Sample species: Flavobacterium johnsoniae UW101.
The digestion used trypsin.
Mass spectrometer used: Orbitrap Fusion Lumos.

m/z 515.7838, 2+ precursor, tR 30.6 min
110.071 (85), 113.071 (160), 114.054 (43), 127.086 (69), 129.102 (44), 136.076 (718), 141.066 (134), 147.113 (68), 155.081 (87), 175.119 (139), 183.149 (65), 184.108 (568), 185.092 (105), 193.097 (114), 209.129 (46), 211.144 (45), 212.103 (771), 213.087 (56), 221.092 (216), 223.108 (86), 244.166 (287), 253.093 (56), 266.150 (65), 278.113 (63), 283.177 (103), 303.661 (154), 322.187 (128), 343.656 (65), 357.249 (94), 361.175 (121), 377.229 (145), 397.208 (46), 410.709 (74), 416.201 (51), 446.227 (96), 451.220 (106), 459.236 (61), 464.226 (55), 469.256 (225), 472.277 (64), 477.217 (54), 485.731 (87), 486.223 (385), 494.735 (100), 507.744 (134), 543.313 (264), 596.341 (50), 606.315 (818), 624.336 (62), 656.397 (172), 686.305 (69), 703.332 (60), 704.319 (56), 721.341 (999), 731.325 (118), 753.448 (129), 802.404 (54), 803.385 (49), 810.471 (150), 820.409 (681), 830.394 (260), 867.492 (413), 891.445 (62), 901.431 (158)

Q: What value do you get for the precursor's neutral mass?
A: With 1.00728 as the proton mass, (m/z − 1.00728) × 2 = 1029.553 Da.

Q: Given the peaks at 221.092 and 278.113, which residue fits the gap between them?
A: Here the gap is 57.021, a match for glycine (G) with its residue mass of 57.021.

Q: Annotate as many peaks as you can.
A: y1 +K 147.11, y2 +P 244.17, y3 +L 357.25, y4 +D 472.28, y5 +A 543.31, y6 +I 656.40, y7 +P 753.45, y7++ 377.23, y8 +G 810.47, y9 +G 867.49, b2 +YG 221.09, b3 +G 278.11, y1-H2O 129.10, a2 193.10, internal GGP 212.10, internal PIAD 397.21, imm. Y 136.08

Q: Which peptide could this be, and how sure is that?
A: YGGPIADLPK
Probability: 99%

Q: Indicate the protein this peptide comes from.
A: DUF1963 domain-containing protein (Fjoh_4149, A5FCC0), residues 50 to 59.

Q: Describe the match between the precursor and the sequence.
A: The calculated m/z equals 515.7820; accordingly, the error equals +3.4 ppm.

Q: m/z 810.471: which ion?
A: The peak at m/z 810.471 is the ion y8, which here means the last 8 residues (GPIADLPK), charge 1+.